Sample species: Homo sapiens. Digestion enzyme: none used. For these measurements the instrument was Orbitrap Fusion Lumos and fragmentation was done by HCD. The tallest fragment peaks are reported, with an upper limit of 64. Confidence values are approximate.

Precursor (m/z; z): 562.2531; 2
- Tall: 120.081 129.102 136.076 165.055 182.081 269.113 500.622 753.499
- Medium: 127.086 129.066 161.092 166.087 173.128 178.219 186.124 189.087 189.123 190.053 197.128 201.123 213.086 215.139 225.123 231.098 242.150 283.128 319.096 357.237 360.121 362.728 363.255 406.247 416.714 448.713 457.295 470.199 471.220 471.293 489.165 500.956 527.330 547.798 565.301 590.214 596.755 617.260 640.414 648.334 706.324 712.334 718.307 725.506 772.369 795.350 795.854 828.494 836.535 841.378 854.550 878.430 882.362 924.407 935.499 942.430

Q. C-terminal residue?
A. Residue: tyrosine (Y).

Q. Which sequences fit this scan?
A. [-17.0265]-QIKPDM[+15.9949]ETY - firm

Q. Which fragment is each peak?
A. 136.08 immonium Y, 182.08 y1, 197.13 a2, 225.12 b2, 283.13 y2, 360.12 int. PDM[+15.9949], 489.17 int. PDM[+15.9949]E, 565.30 b5, 590.21 int. PDM[+15.9949]ET, 648.33 b6-CH4SO, 712.33 b6, 841.38 b7, 878.43 b8-CH4SO, 882.36 y7-NH3, 924.41 b8-H2O, 942.43 b8

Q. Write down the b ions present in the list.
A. b2, b5, b6, b7 and b8.

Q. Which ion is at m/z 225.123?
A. m/z 225.123 represents b2, namely the first 2 residues (QI), charge 1+.

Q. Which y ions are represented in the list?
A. y1 and y2.

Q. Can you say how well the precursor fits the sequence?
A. The theoretical m/z is 562.2524, which gives an error of +1.2 ppm.